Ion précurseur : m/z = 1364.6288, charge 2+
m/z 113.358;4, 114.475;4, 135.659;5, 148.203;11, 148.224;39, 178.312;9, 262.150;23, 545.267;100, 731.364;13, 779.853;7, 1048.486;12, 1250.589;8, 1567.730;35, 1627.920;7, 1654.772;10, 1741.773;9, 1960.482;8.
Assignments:
262.150 → y2
545.267 → y5
731.364 → y7
1048.486 → y10
1250.589 → y12
1567.730 → y15
1654.772 → y16
1741.773 → y17
Top hit: IDISNTTNQSSPGYTTSTESVPADSR [90%]
PTMs: none | Formula: C111H178N32O48 | Calculated monoisotopic mass: 2727.2471 Da | Intensity explained: 69% | Cleavages seen: 8 of 25 | Precursor neutral mass: 2727.243 Da

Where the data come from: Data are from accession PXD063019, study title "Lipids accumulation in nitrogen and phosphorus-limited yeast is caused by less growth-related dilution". Species in the dataset: Yarrowia lipolytica and Rhodotorula toruloides. Experimental condition: strain: IFO0880; material: cells; method: label-free data-dependent acquisition, Orbitrap Fusion Lumos. Proteins were proteolysed with trypsin. Spectra were acquired by HCD fragmentation.